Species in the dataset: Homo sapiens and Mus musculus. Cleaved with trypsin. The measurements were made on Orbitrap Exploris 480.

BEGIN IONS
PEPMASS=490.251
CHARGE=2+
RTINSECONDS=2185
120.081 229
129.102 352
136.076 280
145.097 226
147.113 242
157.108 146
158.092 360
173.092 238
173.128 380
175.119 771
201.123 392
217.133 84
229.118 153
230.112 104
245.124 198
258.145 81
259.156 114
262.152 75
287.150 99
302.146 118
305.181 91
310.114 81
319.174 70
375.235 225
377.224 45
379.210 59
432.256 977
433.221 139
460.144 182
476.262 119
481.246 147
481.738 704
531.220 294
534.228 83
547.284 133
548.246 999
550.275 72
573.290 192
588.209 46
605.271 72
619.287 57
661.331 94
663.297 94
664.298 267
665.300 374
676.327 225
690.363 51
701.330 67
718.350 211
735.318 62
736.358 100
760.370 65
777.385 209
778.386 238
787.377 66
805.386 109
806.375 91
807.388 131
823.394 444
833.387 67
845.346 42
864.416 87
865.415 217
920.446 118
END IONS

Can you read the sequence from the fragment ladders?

From precursor m/z 490.251 and charge 2+, the neutral mass comes to 978.487 Da.

From a start of water plus a proton (19.018), the y ions read from the C-terminal end:
y1 175.119: +156.101 = R
y2 262.152: +87.033 = S
y3 319.174: +57.022 = G
y4 432.256: +113.082 = L/I
y5 547.284: +115.028 = D
y6 676.327: +129.043 = E
y7 823.394: +147.067 = F
From the last y ion up to MH+: 156.10 = R

b ladder, read from the N-terminal end, beginning with a proton (1.007):
b 433.221: +432.214 = a stretch that the mass alone does not identify
b 548.246: +115.025 = D
b 661.331: +113.085 = L/I
b 718.350: +57.019 = G
b 805.386: +87.036 = S
Beyond the last b ion, up to the whole peptide (MH+, less water): 156.10 = R

Result: RFEDLGSR, 978.488 Da (calculated). The steps do not tell L from I, so the letters chosen there are not shown by the ladders.

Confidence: 99%
Interpreted peaks: 175.119 = y_1 | 262.152 = y_2 | 319.174 = y_3 | 432.256 = y_4 | 547.284 = y_5 | 676.327 = y_6 | 823.394 = y_7 | 433.221 = b_3 | 548.246 = b_4 | 661.331 = b_5 | 718.350 = b_6 | 805.386 = b_7 | 157.108 = y_1-H2O | 158.092 = y_1-NH3 | 245.124 = y_2-NH3 | 302.146 = y_3-NH3 | 806.375 = y_7-NH3 | 287.150 = b_2-NH3 | 531.220 = b_4-NH3 | 701.330 = b_6-NH3 | 787.377 = b_7-H2O | 777.385 = a_7 | 481.246 = precursor-H2O 2+ | 481.738 = precursor-NH3 2+ | 201.123 = int(DL-CO) | 229.118 = int(DL) | 258.145 = int(LGS) | 120.081 = immonium F
Further peaks fit a co-eluting peptide: TAAYGHFGR (2+, m/z 490.24): 173.092 = b_2 | 379.210 = y_3 | 573.290 = y_5 | 736.358 = y_6 | 807.388 = y_7